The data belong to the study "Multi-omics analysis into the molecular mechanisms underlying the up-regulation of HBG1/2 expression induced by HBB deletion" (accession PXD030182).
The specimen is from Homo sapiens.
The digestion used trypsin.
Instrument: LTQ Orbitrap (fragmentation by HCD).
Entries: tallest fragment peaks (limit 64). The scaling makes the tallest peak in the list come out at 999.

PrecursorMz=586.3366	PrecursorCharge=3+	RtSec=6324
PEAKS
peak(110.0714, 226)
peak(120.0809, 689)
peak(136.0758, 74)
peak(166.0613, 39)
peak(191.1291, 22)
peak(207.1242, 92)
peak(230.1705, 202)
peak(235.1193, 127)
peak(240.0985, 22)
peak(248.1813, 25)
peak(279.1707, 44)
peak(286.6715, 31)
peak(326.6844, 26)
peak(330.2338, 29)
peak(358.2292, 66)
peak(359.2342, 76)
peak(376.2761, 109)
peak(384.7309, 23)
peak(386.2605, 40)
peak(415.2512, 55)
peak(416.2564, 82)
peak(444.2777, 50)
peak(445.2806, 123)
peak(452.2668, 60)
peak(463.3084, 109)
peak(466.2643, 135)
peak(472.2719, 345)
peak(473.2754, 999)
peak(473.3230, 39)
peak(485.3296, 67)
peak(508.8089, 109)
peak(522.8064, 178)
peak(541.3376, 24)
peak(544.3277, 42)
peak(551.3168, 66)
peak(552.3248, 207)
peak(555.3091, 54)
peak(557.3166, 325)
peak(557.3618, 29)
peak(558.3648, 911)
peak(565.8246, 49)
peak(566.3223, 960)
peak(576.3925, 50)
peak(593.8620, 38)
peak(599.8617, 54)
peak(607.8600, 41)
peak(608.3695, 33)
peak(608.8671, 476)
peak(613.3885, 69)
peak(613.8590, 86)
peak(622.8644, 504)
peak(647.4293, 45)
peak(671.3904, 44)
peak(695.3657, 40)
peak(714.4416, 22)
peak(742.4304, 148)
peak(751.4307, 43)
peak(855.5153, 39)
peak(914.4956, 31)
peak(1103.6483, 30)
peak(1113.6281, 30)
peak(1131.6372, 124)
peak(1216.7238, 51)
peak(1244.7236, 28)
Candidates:
1) [TMT6plex]-EGRPVYISLPHFL | 0.98
Theoretical neutral mass: 1755.9875 Da; Precursor error: +0.3 ppm; Explained intensity: 57%; Bonds covered: 8 of 12; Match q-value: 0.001; Organism: Homo sapiens; Specificity: one end was not made by the enzyme; Order taken from the database: E1-R3, P4-V5, F12-L13
Assignments: int. PVYI at 473.2754 | b8^2+ at 566.3223 | immonium F at 120.0809 | b9^2+ at 622.8644 | b8-H2O^2+ at 557.3166 | immonium H at 110.0714 | tag ion at 230.1705 | b7^2+ at 522.8064 | b6^2+ at 466.2643 | int. PH at 235.1193 | b8 at 1131.6372 | int. PH-CO at 207.1242 | b9-H2O^2+ at 613.8590 | immonium Y at 136.0758 | b3-NH3 at 555.3091 | a9 at 1216.7238 | y2 at 279.1707 | b10^2+ at 671.3904 | b5-NH3 at 751.4307 | b6-NH3 at 914.4956 | b3^2+ at 286.6715 | b8-H2O at 1113.6281 | a8 at 1103.6483 | b9 at 1244.7236 | b4-NH3^2+ at 326.6844 | b5^2+ at 384.7309